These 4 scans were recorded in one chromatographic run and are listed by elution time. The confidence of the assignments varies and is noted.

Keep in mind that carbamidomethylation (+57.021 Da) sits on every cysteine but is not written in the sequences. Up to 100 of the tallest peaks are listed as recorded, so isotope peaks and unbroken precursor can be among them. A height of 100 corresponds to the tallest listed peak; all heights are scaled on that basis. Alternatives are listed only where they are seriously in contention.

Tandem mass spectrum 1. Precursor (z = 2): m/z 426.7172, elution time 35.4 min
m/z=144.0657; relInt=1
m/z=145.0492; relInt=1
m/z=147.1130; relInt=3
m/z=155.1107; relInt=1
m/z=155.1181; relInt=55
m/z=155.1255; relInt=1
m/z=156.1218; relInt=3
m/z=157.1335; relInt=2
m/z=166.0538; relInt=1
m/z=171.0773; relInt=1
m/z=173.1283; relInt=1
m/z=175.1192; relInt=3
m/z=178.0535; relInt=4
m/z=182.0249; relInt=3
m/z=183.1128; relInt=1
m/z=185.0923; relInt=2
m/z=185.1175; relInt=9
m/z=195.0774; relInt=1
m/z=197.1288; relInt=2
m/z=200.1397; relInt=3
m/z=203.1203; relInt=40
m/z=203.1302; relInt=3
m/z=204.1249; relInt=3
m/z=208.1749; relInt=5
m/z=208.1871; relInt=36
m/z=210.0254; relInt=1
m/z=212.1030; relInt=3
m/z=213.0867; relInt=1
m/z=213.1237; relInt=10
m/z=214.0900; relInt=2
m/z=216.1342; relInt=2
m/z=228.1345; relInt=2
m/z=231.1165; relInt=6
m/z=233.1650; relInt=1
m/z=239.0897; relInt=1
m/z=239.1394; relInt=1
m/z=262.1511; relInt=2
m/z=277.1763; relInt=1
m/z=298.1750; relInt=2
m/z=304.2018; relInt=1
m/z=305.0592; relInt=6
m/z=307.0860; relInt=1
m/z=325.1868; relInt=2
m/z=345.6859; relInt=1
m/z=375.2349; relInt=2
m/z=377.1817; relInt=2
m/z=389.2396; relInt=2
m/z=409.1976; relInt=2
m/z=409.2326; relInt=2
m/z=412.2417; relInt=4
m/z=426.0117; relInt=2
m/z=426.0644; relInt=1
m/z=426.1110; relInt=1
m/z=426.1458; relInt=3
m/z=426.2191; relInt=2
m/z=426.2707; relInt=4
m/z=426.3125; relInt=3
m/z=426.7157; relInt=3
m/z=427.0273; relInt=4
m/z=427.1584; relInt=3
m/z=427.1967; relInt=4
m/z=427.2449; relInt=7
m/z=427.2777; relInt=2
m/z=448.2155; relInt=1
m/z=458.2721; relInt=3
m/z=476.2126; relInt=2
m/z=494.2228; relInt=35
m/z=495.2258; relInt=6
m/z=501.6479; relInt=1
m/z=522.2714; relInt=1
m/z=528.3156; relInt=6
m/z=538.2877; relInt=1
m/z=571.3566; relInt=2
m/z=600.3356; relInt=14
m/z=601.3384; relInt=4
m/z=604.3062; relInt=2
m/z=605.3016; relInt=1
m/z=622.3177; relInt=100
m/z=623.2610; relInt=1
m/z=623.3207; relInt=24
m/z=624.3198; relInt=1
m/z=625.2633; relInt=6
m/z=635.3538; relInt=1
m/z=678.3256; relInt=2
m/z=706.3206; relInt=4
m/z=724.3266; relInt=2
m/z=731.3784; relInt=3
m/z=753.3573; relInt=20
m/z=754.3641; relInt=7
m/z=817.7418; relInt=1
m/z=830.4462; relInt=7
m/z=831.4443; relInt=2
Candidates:
  VMPNIEK with a sodium ion in place of a proton (+21.982 Da); the site is not settled: leaning, 70%
  none of these: doubtful, 30%
Matched peaks: y1 147.1130 | y5 622.3177 | y6 753.3573 | y6^2+ 377.1817 | b2 231.1165 | b6 706.3206 | y5-H2O 604.3062 | a2 203.1203 | a6 678.3256 | precursor^2+ 426.7157 | internal-PNI 325.1868 | internal-PNIE[+21.9819] 476.2126 | a2 M+1 204.1249 | y5 M+1 623.3207 | y5 M+2 624.3198 | y6 M+1 754.3641

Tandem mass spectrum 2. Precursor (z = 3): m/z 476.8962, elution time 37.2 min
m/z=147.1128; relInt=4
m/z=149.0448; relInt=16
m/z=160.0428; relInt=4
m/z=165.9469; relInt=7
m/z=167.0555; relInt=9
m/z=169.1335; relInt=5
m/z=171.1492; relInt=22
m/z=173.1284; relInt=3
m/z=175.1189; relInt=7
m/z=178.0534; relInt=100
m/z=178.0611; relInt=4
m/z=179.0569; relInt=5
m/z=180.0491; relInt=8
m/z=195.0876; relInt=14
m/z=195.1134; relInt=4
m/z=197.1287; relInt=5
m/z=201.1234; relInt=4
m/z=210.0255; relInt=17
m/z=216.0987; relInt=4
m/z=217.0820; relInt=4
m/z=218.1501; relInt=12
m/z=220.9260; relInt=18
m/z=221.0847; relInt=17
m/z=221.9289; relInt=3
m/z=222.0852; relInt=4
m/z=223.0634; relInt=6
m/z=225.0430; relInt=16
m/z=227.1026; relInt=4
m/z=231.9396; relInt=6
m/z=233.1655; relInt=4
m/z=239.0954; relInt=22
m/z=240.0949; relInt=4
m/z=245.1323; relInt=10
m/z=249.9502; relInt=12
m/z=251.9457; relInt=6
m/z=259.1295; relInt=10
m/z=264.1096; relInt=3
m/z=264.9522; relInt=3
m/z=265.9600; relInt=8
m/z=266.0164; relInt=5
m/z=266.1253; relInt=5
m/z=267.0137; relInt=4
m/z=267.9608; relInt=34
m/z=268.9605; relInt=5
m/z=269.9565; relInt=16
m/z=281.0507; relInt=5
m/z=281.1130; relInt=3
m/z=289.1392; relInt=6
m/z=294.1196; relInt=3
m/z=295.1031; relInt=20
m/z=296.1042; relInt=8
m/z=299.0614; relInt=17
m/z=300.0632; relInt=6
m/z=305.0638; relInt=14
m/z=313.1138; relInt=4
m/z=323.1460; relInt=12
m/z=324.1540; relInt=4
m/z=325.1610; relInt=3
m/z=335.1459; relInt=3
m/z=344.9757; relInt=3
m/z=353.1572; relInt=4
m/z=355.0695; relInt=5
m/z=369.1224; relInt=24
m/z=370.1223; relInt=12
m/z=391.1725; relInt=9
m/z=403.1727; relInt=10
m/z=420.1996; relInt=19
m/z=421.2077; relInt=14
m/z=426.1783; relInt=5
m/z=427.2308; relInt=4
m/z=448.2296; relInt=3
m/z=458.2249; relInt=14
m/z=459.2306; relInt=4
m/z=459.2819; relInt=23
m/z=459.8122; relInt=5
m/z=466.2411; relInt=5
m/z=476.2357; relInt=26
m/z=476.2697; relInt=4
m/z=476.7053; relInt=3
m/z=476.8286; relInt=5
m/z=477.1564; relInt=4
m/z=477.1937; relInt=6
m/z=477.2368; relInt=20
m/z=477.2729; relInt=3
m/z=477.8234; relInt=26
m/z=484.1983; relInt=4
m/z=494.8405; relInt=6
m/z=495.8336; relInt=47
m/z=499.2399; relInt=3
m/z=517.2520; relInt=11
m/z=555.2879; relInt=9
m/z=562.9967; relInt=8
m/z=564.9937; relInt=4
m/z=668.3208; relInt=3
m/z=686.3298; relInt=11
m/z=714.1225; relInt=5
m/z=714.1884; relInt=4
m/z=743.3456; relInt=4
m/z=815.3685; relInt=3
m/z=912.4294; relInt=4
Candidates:
  GHQPPPEMAGHSLA: confident, 99%
Chemical formula: C61H93N19O19S
Calculated monoisotopic mass: 1427.6616 Da
From protein: Calsyntenin-3 (Clstn3, Q99JH7)
Protein's organism: Mus musculus
Peptide ends: one end was not made by the enzyme
Matched peaks: y4 427.2308 | y6 555.2879 | y7 686.3298 | y8 815.3685 | y9 912.4294 | b2 195.0876 | b3 323.1460 | b4 420.1996 | b5 517.2520 | b5^2+ 259.1295 | b7 743.3456 | y5-H2O 466.2411 | y7-H2O 668.3208 | b4-NH3 403.1727 | b5-H2O 499.2399

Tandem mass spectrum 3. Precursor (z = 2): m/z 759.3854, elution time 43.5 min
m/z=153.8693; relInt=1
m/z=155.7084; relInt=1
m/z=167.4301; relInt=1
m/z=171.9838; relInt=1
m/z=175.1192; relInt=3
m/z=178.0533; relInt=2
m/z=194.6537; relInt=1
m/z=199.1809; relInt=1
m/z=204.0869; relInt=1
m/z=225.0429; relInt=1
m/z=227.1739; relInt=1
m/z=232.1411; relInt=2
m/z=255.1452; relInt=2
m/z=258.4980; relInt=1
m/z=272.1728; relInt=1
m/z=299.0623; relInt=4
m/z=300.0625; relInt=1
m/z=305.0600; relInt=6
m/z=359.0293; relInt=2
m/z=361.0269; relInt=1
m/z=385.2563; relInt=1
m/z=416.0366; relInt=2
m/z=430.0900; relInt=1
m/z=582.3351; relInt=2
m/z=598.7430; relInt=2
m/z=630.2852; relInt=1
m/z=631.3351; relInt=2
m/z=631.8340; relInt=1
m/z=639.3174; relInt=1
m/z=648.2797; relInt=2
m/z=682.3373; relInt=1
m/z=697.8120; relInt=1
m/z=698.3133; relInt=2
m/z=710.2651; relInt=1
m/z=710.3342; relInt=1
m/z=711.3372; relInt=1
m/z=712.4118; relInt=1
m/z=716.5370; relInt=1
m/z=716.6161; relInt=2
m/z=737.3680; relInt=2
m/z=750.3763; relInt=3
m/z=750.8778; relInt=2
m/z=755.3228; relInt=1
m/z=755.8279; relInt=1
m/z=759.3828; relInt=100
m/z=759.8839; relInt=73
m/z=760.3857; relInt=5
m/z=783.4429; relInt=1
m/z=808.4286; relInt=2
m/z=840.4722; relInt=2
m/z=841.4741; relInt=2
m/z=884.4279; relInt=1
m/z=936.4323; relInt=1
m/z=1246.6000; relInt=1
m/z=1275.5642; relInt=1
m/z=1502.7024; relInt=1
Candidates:
  ILTGSSEPEAAPAPR with a sodium ion in place of a proton (+21.982 Da) (unlocalised): doubtful, 25%
  none of these: leaning, 75%
Matched peaks: y1 175.1192 | y2 272.1728 | y6 582.3351 | y8 808.4286 | b2 227.1739 | b7 710.3342 | b9 936.4323 | b13 1246.6000 | y2-NH3 255.1452 | a2 199.1809 | a7 682.3373 | precursor-H2O^2+ 750.3763 | precursor^2+ 759.3828 | b7 M+1 711.3372 | precursor-H2O^2+ M+1 750.8778 | precursor^2+ M+1 759.8839 | precursor^2+ M+2 760.3857

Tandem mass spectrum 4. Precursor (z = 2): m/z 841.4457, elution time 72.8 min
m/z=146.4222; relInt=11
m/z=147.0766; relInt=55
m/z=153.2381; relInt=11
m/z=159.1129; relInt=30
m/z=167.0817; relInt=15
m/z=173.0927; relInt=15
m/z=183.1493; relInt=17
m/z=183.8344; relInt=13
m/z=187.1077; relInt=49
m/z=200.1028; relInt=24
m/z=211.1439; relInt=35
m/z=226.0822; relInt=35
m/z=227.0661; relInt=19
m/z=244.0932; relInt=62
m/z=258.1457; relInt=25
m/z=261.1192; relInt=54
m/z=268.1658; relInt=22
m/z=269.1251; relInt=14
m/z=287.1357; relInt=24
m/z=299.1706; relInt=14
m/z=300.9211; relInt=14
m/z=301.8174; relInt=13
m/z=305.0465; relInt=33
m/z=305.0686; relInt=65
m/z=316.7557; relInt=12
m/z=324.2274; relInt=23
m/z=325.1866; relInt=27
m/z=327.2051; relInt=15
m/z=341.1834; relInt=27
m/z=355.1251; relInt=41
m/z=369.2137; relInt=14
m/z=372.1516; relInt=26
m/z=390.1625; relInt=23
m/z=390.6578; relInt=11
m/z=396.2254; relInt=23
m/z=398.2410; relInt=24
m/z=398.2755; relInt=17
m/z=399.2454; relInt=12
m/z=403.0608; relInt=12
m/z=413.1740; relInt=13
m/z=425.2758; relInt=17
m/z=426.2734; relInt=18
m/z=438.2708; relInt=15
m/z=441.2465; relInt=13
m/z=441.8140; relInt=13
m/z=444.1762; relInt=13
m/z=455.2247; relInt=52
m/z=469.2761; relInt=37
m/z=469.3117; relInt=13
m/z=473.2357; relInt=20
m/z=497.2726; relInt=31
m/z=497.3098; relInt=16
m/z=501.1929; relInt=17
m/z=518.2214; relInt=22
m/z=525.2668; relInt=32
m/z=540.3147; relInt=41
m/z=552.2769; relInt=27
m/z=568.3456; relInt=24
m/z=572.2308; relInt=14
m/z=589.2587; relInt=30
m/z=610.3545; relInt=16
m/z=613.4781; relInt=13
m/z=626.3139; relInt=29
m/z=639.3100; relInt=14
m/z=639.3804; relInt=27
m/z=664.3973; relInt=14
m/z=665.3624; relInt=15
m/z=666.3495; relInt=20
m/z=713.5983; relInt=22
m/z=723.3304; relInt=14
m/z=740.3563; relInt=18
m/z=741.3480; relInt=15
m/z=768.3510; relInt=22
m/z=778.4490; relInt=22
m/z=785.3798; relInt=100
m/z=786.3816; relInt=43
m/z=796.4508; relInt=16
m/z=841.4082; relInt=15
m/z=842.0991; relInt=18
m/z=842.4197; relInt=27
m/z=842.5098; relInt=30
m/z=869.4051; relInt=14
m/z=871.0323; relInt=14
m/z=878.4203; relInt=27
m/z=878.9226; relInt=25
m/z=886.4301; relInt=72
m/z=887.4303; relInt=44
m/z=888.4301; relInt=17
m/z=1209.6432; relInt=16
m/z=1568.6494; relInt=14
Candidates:
  SVATNPIITPVAQENQ: confident, 99%
Chemical formula: C72H120N20O26
Calculated monoisotopic mass: 1680.8683 Da
From protein: Apolipoprotein E (Apoe, P08226)
Protein's organism: Mus musculus
Peptide ends: one end was not made by the enzyme
Matched peaks: y1 147.0766 | y2 261.1192 | y3 390.1625 | y4 518.2214 | y5 589.2587 | y7 785.3798 | y8 886.4301 | y11 1209.6432 | b2 187.1077 | b3 258.1457 | b5 473.2357 | b8 796.4508 | y2-NH3 244.0932 | y3-H2O 372.1516 | y4-NH3 501.1929 | y5-NH3 572.2308 | y7-NH3 768.3510 | y8-NH3 869.4051 | b4-H2O 341.1834 | b5-H2O 455.2247 | b6-H2O 552.2769 | b7-H2O 665.3624 | b7-NH3 666.3495 | b8-H2O 778.4490 | a2 159.1129 | internal-AT 173.0927 | internal-PI-CO 183.1493 | internal-AQ 200.1028 | internal-PI 211.1439 | internal-PVA 268.1658 | internal-ATN-H2O 269.1251 | internal-ATN 287.1357 | internal-VAQ 299.1706 | internal-PII 324.2274 | internal-NPI 325.1866 | internal-TPVA 369.2137 | internal-PVAQ 396.2254 | internal-PIIT 425.2758 | internal-NPII 438.2708 | internal-PVAQE 525.2668 | internal-PVAQEN 639.3100 | y7 M+1 786.3816 | y8 M+1 887.4303 | y8 M+2 888.4301

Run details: The sample is from Mus musculus. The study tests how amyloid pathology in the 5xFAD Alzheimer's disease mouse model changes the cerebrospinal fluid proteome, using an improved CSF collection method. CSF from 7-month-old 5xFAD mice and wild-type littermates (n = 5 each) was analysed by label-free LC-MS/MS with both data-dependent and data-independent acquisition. The digestion used trypsin. The instrument in this experiment was Q Exactive HF; ions were fragmented by HCD.